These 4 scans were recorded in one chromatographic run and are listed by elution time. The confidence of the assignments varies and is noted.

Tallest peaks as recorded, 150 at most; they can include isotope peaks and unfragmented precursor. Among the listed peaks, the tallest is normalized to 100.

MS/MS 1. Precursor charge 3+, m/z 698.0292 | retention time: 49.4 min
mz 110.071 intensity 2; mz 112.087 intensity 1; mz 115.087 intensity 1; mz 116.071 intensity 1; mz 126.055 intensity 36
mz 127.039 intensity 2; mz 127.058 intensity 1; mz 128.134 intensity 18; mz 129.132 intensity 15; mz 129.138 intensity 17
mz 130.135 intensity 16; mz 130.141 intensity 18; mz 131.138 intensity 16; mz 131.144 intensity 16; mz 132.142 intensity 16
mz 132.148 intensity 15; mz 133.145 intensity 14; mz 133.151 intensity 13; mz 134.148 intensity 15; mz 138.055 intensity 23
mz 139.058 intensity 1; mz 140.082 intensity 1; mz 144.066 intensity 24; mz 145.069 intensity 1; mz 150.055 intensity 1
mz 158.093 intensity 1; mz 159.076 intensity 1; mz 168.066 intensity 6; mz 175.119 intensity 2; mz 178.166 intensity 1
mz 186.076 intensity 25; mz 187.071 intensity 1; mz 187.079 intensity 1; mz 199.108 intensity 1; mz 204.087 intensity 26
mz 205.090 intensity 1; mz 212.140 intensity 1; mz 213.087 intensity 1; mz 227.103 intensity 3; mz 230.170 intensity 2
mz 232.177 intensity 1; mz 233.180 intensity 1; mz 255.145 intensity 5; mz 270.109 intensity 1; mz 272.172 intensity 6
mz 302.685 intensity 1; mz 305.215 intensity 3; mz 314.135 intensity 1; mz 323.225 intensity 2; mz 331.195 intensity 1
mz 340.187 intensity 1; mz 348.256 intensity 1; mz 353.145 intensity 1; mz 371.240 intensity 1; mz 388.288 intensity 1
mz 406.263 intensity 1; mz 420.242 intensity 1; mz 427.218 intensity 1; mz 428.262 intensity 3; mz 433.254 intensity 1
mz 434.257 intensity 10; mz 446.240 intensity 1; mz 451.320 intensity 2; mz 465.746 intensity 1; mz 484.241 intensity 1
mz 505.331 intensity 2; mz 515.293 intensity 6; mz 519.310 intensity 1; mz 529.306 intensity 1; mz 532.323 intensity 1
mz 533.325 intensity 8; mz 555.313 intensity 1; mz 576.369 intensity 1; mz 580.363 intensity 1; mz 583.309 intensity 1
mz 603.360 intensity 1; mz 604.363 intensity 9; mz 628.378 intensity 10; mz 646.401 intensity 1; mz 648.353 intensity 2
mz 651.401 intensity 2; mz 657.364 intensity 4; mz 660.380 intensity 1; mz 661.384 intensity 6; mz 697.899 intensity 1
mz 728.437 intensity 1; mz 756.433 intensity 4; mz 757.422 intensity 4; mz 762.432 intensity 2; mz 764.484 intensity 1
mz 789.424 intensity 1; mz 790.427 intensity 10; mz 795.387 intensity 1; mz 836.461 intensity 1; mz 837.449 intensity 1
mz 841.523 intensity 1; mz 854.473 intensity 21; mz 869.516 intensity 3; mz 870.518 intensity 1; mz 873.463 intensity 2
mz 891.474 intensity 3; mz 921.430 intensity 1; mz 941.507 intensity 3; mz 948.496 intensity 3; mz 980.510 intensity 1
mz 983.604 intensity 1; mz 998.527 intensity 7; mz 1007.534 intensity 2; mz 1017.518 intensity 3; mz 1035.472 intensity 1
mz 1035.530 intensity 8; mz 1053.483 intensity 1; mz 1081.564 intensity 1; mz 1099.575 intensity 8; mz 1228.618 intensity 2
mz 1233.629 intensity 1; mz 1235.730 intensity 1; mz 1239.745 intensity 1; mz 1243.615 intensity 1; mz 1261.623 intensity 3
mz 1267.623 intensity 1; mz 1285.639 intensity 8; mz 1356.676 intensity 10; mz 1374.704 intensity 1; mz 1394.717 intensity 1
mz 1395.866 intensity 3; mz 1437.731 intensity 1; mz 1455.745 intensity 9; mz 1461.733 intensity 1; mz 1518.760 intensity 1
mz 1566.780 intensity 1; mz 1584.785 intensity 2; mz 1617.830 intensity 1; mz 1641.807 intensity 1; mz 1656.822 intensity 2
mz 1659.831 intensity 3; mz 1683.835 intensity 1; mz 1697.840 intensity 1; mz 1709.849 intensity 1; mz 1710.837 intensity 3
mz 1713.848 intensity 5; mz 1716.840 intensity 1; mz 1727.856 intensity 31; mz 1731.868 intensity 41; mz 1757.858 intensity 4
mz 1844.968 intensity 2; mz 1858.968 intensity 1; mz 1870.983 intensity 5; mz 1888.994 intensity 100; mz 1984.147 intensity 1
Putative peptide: (tmtpro)-EVAGETGSPELSGVPR with O-linked sugar of composition HexNAc1 (+203.079 Da) (unlocalised)
Probability correct: 0.90
Peak labels:
* 175.119 = y1
* 272.172 = y2
* 428.262 = y4
* 515.293 = y5
* 628.378 = y6
* 757.422 = y7
* 854.473 = y8
* 941.507 = y9
* 998.527 = y10
* 1099.575 = y11
* 1228.618 = y12
* 1285.639 = y13
* 1356.676 = y14
* 1455.745 = y15
* 434.257 = b1
* 533.325 = b2
* 604.363 = b3
* 661.384 = b4
* 790.427 = b5
* 891.474 = b6
* 948.496 = b7
* 1035.530 = b8
* 1261.623 = b10
* 1617.830 = b14
* 255.145 = y2-NH3
* 873.463 = b6-H2O
* 1017.518 = b8-H2O
* 1243.615 = b10-H2O
* 406.263 = a1
* 505.331 = a2
* 762.432 = a5
* 1007.534 = a8
* 1233.629 = a10
* 138.055 = oxonium HexNAc fragment
* 144.066 = oxonium HexNAc fragment
* 168.066 = oxonium HexNAc-2H2O
* 186.076 = oxonium HexNAc-H2O
* 204.087 = oxonium HexNAc
* 1888.994 = Y0
* 159.076 = internal-TG
* 187.071 = internal-GE
* 199.108 = internal-PE-CO
* 227.103 = internal-PE
* 314.135 = internal-SPE
* 340.187 = internal-PEL
* 427.218 = internal-SPEL
* 484.241 = internal-PELSG
* 583.309 = internal-PELSGV
* 112.087 = imm. R-NH3
* 305.215 = tag ion
* 128.134 = reporter ion
* 129.132 = reporter ion
* 129.138 = reporter ion
* 130.135 = reporter ion
* 130.141 = reporter ion
* 131.138 = reporter ion
* 131.144 = reporter ion
* 132.142 = reporter ion
* 132.148 = reporter ion
* 133.145 = reporter ion
* 133.151 = reporter ion
* 134.148 = reporter ion
* 139.058 = oxonium HexNAc fragment+i
* 145.069 = oxonium HexNAc fragment+i
* 187.079 = oxonium HexNAc-H2O+i
* 205.090 = oxonium HexNAc+i

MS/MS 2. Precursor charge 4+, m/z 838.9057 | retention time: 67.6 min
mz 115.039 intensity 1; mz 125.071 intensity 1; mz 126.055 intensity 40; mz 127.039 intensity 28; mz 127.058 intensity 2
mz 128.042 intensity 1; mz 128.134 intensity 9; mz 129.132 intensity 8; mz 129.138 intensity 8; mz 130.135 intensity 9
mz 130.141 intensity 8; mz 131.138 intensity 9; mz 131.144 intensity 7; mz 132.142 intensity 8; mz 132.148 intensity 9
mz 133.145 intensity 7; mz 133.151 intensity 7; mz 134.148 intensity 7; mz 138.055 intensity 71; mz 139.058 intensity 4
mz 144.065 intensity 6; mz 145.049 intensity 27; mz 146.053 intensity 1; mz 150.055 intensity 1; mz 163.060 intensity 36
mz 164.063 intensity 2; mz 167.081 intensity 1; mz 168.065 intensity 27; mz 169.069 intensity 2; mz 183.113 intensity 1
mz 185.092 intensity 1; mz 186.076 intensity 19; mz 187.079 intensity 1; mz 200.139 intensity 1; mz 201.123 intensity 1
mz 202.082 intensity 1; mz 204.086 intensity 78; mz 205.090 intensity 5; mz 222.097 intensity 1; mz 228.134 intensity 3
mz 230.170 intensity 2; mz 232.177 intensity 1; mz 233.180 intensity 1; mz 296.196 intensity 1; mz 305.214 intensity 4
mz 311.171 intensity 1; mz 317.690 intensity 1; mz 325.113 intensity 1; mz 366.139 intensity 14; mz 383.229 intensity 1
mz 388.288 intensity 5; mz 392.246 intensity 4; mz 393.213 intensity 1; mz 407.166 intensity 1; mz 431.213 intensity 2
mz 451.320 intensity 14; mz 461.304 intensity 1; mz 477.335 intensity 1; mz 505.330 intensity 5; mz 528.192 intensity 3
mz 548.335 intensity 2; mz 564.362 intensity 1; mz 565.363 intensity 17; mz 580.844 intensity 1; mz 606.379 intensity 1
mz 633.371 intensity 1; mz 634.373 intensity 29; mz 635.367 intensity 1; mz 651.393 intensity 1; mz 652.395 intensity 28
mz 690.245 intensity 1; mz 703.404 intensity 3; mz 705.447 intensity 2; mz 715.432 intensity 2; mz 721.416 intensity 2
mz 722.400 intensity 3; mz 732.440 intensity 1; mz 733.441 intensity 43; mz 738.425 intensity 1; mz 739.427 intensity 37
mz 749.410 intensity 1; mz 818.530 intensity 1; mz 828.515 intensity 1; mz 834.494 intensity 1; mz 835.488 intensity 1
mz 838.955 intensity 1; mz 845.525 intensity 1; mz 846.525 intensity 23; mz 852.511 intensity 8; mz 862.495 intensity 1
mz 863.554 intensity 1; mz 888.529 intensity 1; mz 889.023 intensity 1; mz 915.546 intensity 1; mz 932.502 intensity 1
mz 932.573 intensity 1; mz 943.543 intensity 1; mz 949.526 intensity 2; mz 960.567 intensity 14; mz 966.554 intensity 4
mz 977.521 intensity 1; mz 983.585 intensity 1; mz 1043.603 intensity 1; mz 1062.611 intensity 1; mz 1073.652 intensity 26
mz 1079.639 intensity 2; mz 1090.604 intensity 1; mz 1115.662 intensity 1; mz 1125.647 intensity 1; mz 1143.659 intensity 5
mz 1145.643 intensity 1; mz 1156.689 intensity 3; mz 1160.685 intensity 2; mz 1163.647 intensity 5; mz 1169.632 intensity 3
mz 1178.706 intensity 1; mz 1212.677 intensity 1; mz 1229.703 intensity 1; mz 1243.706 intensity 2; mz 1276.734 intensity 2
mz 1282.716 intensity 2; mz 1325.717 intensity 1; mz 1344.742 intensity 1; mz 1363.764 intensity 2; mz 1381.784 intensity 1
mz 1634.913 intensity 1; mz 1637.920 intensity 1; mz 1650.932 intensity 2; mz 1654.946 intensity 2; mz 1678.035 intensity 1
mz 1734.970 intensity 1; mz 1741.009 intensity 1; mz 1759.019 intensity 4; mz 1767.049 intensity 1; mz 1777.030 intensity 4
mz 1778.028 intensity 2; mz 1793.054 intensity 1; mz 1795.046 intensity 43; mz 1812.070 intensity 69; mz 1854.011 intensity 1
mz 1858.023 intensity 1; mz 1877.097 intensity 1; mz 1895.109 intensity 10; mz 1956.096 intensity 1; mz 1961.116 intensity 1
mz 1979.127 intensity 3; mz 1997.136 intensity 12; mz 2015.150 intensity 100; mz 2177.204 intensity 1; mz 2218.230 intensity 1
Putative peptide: (tmtpro)-SLEVLN(HexNAc2Hex7)LSSNK(tmtpro)
Probability correct: 0.90
Order taken from the database: none
Peak labels:
* 451.320 = y1
* 565.363 = y2
* 652.395 = y3
* 739.427 = y4
* 852.511 = y5
* 966.554 = y6
* 1079.639 = y7
* 392.246 = b1
* 505.330 = b2
* 634.373 = b3
* 733.441 = b4
* 846.525 = b5
* 960.567 = b6
* 1073.652 = b7
* 1160.685 = b8
* 548.335 = y2-NH3
* 721.416 = y4-H2O
* 722.400 = y4-NH3
* 949.526 = y6-NH3
* 1062.611 = y7-NH3
* 715.432 = b4-H2O
* 1143.659 = b8-NH3
* 606.379 = a3
* 705.447 = a4
* 818.530 = a5
* 932.573 = a6
* 138.055 = oxonium HexNAc fragment
* 144.065 = oxonium HexNAc fragment
* 168.065 = oxonium HexNAc-2H2O
* 186.076 = oxonium HexNAc-H2O
* 204.086 = oxonium HexNAc
* 366.139 = oxonium HexHexNAc
* 528.192 = oxonium Hex2HexNAc
* 1812.070 = Y0
* 2015.150 = Y1
* 2218.230 = Y2
* 183.113 = internal-LS-H2O
* 200.139 = internal-LN-CO
* 201.123 = internal-LS
* 202.082 = internal-SN
* 228.134 = internal-LN
* 305.214 = tag ion
* 128.134 = reporter ion
* 129.132 = reporter ion
* 129.138 = reporter ion
* 130.135 = reporter ion
* 130.141 = reporter ion
* 131.138 = reporter ion
* 131.144 = reporter ion
* 132.142 = reporter ion
* 132.148 = reporter ion
* 133.145 = reporter ion
* 133.151 = reporter ion
* 134.148 = reporter ion
* 139.058 = oxonium HexNAc fragment+i
* 169.069 = oxonium HexNAc-2H2O+i
* 187.079 = oxonium HexNAc-H2O+i
* 205.090 = oxonium HexNAc+i

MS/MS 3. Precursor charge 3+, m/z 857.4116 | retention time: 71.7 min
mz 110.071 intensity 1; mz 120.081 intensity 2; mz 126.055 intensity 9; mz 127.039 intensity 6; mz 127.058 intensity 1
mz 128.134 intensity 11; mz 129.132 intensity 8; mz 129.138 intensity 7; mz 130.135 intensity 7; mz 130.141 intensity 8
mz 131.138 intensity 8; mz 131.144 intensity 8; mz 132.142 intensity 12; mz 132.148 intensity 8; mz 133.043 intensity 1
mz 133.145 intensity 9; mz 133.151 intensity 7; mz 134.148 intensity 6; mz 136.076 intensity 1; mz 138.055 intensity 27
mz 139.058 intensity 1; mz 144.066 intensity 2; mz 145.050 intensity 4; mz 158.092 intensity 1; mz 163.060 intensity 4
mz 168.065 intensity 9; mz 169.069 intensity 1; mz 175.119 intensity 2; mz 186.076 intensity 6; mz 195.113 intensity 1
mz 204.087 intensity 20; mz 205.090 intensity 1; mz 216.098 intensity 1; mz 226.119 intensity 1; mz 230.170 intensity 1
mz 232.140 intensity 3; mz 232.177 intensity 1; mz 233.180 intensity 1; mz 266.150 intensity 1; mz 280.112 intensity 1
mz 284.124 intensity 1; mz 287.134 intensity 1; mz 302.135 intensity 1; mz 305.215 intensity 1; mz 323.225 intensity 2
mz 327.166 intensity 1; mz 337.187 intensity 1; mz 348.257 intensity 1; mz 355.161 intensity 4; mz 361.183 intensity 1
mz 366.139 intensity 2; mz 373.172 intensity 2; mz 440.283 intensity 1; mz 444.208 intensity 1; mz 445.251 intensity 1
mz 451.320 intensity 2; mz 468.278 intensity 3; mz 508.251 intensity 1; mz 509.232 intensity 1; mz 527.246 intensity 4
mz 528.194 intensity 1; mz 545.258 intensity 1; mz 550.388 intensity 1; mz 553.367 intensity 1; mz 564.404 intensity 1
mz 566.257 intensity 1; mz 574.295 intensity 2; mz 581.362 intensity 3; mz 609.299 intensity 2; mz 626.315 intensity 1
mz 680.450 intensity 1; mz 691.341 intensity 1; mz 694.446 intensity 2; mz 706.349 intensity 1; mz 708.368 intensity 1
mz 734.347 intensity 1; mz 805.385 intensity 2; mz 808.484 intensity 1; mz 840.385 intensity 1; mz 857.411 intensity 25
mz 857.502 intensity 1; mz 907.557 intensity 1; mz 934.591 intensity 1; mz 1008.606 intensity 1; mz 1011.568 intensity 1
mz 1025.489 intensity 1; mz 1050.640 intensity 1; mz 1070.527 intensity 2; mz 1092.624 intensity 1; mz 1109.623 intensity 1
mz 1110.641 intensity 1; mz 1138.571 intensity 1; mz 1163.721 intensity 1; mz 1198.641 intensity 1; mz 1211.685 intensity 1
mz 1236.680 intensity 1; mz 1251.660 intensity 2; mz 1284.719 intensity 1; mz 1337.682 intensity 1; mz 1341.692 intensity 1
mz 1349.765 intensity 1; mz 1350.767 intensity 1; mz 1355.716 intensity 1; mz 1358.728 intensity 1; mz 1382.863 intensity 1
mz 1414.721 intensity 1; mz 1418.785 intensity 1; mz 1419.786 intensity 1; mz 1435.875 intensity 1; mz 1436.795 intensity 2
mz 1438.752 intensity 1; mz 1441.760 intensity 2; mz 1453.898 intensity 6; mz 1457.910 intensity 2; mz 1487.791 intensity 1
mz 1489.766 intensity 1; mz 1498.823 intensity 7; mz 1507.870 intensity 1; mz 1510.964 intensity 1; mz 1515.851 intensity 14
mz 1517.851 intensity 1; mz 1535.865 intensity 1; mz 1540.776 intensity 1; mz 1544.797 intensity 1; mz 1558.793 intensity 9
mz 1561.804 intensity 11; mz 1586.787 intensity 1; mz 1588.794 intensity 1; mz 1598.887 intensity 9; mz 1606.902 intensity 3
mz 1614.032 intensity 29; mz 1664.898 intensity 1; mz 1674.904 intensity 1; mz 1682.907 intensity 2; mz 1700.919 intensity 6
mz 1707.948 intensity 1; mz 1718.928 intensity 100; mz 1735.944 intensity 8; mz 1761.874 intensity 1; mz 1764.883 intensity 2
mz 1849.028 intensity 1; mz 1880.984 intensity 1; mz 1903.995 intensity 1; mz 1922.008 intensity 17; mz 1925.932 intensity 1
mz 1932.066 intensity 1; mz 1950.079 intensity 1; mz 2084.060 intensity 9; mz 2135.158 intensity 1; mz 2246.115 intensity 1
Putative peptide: (tmtpro)-YLIN(HexNAc2Hex4)VTFEGR
Probability correct: 0.90
Order taken from the database: F7-E8
Peak labels:
* 175.119 = y1
* 232.140 = y2
* 508.251 = y4
* 609.299 = y5
* 468.278 = b1
* 581.362 = b2
* 694.446 = b3
* 808.484 = b4
* 907.557 = b5
* 805.385 = y7-NH3
* 440.283 = a1
* 138.055 = oxonium HexNAc fragment
* 144.066 = oxonium HexNAc fragment
* 168.065 = oxonium HexNAc-2H2O
* 186.076 = oxonium HexNAc-H2O
* 204.087 = oxonium HexNAc
* 366.139 = oxonium HexHexNAc
* 1515.851 = Y0
* 1718.928 = Y1
* 1922.008 = Y2
* 2084.060 = Y3
* 2246.115 = Y4
* 857.411 = prec³⁺
* 120.081 = imm. F
* 305.215 = tag ion
* 128.134 = reporter ion
* 129.132 = reporter ion
* 129.138 = reporter ion
* 130.135 = reporter ion
* 130.141 = reporter ion
* 131.138 = reporter ion
* 131.144 = reporter ion
* 132.142 = reporter ion
* 132.148 = reporter ion
* 133.145 = reporter ion
* 133.151 = reporter ion
* 134.148 = reporter ion
* 139.058 = oxonium HexNAc fragment+i
* 169.069 = oxonium HexNAc-2H2O+i
* 205.090 = oxonium HexNAc+i

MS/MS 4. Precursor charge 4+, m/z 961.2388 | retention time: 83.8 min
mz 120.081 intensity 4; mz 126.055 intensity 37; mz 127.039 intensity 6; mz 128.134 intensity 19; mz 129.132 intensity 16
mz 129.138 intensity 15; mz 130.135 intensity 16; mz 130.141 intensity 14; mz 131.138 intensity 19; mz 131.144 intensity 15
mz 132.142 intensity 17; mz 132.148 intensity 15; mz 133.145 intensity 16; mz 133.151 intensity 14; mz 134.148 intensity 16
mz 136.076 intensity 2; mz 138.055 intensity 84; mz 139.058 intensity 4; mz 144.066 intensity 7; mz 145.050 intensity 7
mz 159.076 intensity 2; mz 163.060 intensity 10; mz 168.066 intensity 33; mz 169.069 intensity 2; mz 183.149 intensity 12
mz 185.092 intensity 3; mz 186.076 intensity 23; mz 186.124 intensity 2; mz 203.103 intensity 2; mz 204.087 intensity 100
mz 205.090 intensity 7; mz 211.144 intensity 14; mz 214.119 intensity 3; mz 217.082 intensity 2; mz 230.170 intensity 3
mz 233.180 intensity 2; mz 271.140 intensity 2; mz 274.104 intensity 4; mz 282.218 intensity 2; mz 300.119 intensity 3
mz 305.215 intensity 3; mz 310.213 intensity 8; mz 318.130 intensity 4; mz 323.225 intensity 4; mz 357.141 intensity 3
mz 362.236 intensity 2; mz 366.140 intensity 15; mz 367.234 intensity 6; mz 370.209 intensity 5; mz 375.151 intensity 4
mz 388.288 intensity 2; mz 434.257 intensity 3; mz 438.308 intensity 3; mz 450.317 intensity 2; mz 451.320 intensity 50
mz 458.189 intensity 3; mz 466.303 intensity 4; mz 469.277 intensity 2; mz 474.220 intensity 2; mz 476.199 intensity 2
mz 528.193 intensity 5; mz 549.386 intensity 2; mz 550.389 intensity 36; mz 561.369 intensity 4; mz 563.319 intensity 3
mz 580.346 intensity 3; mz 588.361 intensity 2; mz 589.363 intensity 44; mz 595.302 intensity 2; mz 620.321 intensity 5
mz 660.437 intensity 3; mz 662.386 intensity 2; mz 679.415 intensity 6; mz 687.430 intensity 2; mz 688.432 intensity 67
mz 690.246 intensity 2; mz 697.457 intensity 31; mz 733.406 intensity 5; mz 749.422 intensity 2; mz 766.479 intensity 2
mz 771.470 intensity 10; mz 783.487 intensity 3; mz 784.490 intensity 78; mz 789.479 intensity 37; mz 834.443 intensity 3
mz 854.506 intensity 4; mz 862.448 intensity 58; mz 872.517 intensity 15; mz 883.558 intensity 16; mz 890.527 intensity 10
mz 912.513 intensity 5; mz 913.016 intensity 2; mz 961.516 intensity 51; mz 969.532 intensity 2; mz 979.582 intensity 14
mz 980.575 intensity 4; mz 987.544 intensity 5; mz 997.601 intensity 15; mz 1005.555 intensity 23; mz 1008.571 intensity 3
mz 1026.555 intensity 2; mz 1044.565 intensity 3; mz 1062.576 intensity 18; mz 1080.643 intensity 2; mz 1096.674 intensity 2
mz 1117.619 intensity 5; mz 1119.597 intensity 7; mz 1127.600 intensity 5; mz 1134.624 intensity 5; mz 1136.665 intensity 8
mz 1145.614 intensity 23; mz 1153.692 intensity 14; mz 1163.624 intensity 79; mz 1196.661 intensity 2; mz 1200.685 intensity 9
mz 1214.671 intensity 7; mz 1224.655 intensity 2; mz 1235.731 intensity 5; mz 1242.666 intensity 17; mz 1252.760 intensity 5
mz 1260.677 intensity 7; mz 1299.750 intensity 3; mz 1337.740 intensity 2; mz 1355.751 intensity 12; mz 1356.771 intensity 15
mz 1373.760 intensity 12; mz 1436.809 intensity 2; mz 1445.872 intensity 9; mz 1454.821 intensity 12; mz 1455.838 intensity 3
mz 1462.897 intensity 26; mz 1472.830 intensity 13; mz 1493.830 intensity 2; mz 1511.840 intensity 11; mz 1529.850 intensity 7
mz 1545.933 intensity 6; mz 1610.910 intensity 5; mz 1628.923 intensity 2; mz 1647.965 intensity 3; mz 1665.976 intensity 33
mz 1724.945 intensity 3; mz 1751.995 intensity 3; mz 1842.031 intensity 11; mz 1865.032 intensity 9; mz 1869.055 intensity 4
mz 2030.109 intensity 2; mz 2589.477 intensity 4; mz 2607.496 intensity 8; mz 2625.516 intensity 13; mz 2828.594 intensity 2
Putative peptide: not identified

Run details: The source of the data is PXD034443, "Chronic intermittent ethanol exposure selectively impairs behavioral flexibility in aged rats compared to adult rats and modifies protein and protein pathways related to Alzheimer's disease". Sample source (organism): Rattus norvegicus. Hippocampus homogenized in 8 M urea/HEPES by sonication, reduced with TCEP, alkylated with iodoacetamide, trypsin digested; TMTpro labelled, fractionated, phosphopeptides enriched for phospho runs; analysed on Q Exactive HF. Peptides were produced with trypsin as the protease. The spectra were recorded on Q Exactive HF.